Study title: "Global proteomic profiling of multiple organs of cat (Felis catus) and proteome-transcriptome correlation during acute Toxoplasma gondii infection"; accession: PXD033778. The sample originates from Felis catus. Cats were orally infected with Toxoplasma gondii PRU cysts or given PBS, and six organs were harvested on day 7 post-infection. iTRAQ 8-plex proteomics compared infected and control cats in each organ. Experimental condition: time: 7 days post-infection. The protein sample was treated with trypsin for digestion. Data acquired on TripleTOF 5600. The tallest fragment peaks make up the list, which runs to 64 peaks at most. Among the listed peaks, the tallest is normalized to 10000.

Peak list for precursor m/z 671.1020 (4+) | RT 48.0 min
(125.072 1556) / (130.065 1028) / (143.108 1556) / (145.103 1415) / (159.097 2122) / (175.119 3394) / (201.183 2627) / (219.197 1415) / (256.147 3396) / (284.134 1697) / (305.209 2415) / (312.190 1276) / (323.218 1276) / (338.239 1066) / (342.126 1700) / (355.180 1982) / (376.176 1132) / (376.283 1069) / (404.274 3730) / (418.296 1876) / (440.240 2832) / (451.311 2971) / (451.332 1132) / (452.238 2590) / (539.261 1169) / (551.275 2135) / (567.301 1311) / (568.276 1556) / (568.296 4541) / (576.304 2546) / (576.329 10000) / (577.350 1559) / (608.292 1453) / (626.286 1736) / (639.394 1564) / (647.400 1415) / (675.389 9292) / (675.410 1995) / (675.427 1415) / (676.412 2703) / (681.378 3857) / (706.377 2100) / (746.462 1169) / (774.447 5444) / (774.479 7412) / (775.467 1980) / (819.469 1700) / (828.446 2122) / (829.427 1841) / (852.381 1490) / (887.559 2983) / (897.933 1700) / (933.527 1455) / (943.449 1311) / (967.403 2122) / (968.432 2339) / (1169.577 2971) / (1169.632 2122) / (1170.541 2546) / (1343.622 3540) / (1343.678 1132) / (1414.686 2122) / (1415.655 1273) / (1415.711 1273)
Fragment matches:
y1: 175.12
y3: 440.24
y4: 568.30
y5: 681.38
y6: 828.45
y9: 1169.58
y11: 1343.62
y12: 1414.69
y15++: 897.93
b1: 404.27
b3: 576.33
b4: 675.39
b5: 774.48
b6: 887.56
y4-NH3: 551.28
a1: 376.28
a4: 647.40
int PWA: 355.18
int PPWAS: 539.26
Suggested sequence: (+304.21)-VGDVVLPPWASSPEDFIQQHR
Probability: 0.99
PTMs: an iTRAQ 8-plex tag on the N-terminus
Backbone bonds with an ion: 13 of 20
Organism: Felis catus
Observed mass: 2680.379 Da